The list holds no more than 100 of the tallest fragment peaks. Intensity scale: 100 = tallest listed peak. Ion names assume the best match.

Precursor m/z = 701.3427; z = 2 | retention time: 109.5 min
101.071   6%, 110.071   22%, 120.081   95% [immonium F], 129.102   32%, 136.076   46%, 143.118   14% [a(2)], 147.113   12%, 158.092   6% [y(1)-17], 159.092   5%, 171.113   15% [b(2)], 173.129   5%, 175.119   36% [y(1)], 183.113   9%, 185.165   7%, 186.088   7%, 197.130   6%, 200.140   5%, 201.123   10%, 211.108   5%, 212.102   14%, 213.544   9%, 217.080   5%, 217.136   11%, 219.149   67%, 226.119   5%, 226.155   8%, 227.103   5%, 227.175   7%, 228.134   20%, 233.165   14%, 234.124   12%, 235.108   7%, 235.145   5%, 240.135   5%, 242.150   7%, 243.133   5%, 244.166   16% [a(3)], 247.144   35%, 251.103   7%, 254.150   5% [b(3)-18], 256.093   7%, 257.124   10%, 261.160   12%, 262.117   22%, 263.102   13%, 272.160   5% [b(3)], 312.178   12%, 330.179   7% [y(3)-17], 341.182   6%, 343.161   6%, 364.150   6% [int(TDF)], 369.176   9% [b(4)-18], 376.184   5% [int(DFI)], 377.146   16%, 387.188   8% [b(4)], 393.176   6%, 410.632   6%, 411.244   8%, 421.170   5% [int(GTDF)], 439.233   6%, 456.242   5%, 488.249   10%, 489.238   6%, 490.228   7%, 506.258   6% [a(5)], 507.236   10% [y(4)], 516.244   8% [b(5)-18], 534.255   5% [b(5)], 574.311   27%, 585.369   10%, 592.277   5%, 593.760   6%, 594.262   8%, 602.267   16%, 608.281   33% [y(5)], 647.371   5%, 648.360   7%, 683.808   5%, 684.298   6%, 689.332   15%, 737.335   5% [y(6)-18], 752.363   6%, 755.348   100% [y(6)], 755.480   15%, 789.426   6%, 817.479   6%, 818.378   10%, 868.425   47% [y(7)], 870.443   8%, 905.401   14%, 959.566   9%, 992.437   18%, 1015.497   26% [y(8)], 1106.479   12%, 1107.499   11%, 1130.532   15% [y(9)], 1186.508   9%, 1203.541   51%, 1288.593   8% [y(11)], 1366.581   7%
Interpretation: LGTDFIFTC[Carbamidomethyl]ATR
Confidence: confident
Close rivals: n/a
Modified residues: carbamidomethylation on C9
Molecular formula: C62H96N16O19S
Matched intensity: 36%
Bond coverage: 9 of 11
From protein: Carboxylic ester hydrolase (DPMN_078879, A0A9D4BSI4)
Protein positions: 392-403
Observed mass: 1400.671 Da

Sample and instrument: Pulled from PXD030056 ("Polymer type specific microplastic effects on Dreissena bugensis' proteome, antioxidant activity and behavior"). The sample was obtained from Dreissena rostriformis bugensis. Conditions of this sample: material: digestive gland. Digestion: trypsin. Spectra from Q Exactive HF-X.